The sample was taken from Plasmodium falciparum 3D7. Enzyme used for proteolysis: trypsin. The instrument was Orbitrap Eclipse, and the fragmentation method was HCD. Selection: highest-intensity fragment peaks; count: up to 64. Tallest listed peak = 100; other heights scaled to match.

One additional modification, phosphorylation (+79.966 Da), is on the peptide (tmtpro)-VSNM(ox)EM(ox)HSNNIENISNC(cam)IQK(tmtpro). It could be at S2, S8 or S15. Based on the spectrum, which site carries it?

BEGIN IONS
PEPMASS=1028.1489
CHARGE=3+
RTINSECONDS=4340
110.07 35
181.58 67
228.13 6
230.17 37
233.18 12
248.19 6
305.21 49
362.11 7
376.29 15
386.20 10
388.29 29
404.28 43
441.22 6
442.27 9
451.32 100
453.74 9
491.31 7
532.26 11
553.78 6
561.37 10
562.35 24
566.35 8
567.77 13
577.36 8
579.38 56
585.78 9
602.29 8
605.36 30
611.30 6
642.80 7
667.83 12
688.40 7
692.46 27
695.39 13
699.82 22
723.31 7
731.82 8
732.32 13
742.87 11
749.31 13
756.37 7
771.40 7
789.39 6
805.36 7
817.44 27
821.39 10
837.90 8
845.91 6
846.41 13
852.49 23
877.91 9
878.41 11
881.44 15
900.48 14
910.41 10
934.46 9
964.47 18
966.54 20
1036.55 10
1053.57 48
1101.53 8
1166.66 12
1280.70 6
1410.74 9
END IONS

(tmtpro)-VSNM(ox)EM(ox)HS(ph)NNIENISNC(cam)IQK(tmtpro), modified at S8. Fits S8, not S2: b2 at 491.31, b3 at 605.36 and b5 at 881.44. The evidence from y6 at 1053.57, y7 at 1166.66 and y8 at 1280.70 fits S8 and not S15.

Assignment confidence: near certain
Fragment annotation:
110.07 → imm. H
228.13 → int(NI)
305.21 → cleaved tag
362.11 → int(SNC(cam))
376.29 → a1
404.28 → b1
451.32 → y1
491.31 → b2
561.37 → y2-H2O
562.35 → y2-NH3
577.36 → a3
579.38 → y2
605.36 → b3
688.40 → b4-CH4SO
692.46 → y3
731.82 → b10-H3PO4(2+)
732.32 → b10-H3PO4(2+)+i
817.44 → b5-CH4SO
852.49 → y4
881.44 → b5
964.47 → b6-CH4SO
966.54 → y5
1036.55 → y6-NH3
1053.57 → y6
1101.53 → b7-CH4SO
1166.66 → y7
1280.70 → y8